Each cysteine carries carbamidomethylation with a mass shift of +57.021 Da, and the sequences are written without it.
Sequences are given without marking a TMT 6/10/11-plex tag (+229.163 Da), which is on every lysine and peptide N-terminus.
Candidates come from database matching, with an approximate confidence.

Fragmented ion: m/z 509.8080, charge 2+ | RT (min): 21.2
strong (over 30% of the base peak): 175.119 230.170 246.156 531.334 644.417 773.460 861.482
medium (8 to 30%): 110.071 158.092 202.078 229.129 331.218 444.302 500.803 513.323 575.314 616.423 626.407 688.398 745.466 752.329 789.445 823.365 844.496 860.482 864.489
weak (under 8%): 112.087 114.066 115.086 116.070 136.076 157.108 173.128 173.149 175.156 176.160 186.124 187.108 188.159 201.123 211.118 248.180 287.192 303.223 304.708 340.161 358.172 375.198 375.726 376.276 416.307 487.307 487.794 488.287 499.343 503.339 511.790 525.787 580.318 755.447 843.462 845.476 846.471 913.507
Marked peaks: 175.119 y1+ | 246.156 y2+ | 375.198 y3+ | 488.287 y4+ | 575.314 y5+ | 688.398 y6+ | 331.218 b1+ | 444.302 b2+ | 531.334 b3+ | 644.417 b4+ | 773.460 b5+ | 844.496 b6+ | 157.108 y1-H2O+ | 158.092 y1-NH3+ | 229.129 y2-NH3+ | 358.172 y3-NH3+ | 513.323 b3-H2O+ | 626.407 b4-H2O+ | 755.447 b5-H2O+ | 303.223 a1+ | 416.307 a2+ | 503.339 a3+ | 616.423 a4+ | 745.466 a5+ | 500.803 precursor-H2O++ | 173.128 int. LS-CO | 201.123 int. LS | 112.087 Imm-R-NH3 | 230.170 tag ion
Shortlist:
- TLSIEAR [0.50]
- TISIEAR [0.50]
The I/L forms fit the peaks equally well.

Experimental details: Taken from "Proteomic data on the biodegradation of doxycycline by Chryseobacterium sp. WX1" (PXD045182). Sampled organism(s): Chryseobacterium sp. P567. Recorded for this sample: strain: WX1; material: cells; time: 24 h; medium: doxycycline degradation medium. Enzyme used for proteolysis: trypsin. Acquired on Orbitrap Exploris 480 with HCD.